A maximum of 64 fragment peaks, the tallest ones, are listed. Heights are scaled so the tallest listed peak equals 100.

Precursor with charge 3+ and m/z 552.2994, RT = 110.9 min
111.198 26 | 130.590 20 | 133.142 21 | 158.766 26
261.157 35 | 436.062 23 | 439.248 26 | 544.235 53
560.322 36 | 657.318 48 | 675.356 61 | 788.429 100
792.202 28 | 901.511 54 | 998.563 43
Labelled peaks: 261.157 = y2, 560.322 = y4, 675.356 = y5, 788.429 = y6, 901.511 = y7, 998.563 = y8, 544.235 = b6, 657.318 = b7
Best hit: AGSNVDLPLLDWLNK (confidence 99%)
Modified residues: none
Calculated monoisotopic mass: 1653.8726 Da
Matched intensity: 71%
Bond coverage: 7 of 14
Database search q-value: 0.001
Protein: Guanine deaminase (Gda, Q9WTT6)
Organism: Rattus norvegicus
Neutral mass: 1653.876 Da
Specificity: one end was not made by the enzyme
Order not fixed by the main ion series: A1-D6, W12-L13, N14-K15

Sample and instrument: Species: Rattus norvegicus. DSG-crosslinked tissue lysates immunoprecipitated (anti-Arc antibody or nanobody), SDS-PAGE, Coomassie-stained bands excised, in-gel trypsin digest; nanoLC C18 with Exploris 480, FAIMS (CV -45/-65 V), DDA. Enzyme: trypsin. Note that the data were acquired on Orbitrap Exploris 480 with HCD fragmentation.